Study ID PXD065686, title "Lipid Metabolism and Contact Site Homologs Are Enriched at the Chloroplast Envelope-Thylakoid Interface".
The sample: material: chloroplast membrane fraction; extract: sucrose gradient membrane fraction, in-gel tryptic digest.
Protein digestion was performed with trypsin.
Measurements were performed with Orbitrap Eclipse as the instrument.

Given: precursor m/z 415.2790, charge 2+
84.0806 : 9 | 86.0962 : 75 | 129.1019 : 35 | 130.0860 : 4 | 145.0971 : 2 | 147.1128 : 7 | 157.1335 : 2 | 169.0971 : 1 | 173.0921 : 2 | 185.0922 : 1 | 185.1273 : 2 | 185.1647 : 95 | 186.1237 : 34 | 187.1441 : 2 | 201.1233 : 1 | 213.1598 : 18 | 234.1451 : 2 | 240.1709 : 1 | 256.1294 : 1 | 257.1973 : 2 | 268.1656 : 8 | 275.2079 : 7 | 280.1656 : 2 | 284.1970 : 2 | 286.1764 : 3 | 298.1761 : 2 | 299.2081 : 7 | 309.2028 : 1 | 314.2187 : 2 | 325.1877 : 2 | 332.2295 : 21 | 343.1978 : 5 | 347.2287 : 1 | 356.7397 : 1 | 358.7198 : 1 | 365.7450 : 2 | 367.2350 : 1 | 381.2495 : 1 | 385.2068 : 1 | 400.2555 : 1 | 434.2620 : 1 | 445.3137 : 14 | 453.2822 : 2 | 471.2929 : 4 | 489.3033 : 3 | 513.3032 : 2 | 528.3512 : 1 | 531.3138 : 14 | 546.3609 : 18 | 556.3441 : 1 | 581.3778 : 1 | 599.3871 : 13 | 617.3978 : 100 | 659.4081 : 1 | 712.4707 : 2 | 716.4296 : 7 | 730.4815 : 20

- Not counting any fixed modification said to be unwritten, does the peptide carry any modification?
  Nope.

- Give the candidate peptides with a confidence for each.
  VIATIGKK
ID confidence: confident, 99%

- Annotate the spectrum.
  84.0806: immonium K-17, 86.0962: immonium L/I, 129.1019: y1-18, 130.0860: y1-17, 145.0971: internal AT-28, 147.1128: y1, 157.1335: internal IA-28, 173.0921: internal AT, 185.1273: internal IA, 185.1647: a2, 186.1237: internal GK, 213.1598: b2, 257.1973: y2-18, 268.1656: internal IAT-18, 275.2079: y2, 284.1970: b3, 286.1764: internal IAT, 309.2028: y6^2, 314.2187: y3-18, 332.2295: y3, 343.1978: internal ATIG, 356.7397: y7-18^2, 365.7450: y7^2, 367.2350: b4-18, 400.2555: internal TIGK, 445.3137: y4, 528.3512: y5-18, 546.3609: y5, 599.3871: y6-18, 617.3978: y6, 712.4707: y7-18, 730.4815: y7
Another precursor seems to contribute: IGKPSISK (2+, m/z 415.26): 234.1451: y2, 299.2081: b3, 347.2287: y3, 434.2620: y4, 531.3138: y5, 659.4081: y6, 716.4296: y7